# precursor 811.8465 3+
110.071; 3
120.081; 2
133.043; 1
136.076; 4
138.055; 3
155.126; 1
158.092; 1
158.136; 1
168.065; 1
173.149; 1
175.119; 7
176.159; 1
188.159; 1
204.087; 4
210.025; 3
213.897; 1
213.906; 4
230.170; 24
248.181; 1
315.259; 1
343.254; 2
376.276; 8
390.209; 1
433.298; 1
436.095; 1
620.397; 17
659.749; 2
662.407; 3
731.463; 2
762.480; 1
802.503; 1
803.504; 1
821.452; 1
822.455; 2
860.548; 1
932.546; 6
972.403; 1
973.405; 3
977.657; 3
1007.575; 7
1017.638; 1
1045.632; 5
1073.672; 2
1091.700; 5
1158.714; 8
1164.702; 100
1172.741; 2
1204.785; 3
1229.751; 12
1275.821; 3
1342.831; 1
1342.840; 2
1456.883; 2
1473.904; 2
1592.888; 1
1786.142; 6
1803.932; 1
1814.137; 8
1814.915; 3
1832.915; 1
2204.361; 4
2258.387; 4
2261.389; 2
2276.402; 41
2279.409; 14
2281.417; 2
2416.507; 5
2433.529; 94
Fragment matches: 376.276 -> y1 +K[TMT6plex], 620.397 -> y3 +PF, 977.657 -> y4 +K[TMT6plex], 1091.700 -> y5 +N, 1204.785 -> y6 +I, 1275.821 -> y7 +A, 803.504 -> b3 +[TMT6plex]-SK[TMT6plex]E, 932.546 -> b4 +E, 1045.632 -> b5 +I, 1158.714 -> b6 +L, 1229.751 -> b7 +A, 1342.831 -> b8 +I, 1456.883 -> b9 +N, 1814.137 -> b10 +K[TMT6plex], 1017.638 -> a5, 1786.142 -> a10, 2433.529 -> parent, 120.081 -> F immonium, 230.170 -> tag ion
Proposed peptides:
* [TMT6plex]-SK[TMT6plex]EEILAINK[TMT6plex]PFK[TMT6plex]	99%
Modified residues: a TMT 6/10/11-plex tag on the N-terminus, a TMT 6/10/11-plex tag on K2, a TMT 6/10/11-plex tag on K10 and a TMT 6/10/11-plex tag on K13 | Chemical formula: C102[13C]16H197N21[15N]4O28 | Calculated monoisotopic mass: 2432.5178 Da | Precursor mass error: -0.1 ppm | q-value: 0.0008 | From protein: Cocaine esterase (CES2, O00748) | Species: Homo sapiens

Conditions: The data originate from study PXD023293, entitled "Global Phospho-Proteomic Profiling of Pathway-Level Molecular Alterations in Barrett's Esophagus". Source organism: Homo sapiens. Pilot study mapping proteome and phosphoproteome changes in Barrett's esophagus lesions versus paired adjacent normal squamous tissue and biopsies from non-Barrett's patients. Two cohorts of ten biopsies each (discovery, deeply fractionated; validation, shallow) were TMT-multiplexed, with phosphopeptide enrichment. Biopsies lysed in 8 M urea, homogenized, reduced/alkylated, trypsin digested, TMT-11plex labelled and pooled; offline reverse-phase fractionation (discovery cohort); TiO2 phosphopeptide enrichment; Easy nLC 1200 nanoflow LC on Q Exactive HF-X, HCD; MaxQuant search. Experimental condition: material: esophageal biopsy; multiplexed: Barrett's esophagus, paired adjacent normal and non-Barrett's control biopsies. The digesting enzyme was trypsin. Run on Q Exactive HF-X. Peaks come from MaxQuant's processed lists, in which most multiply charged fragments are given as 1+.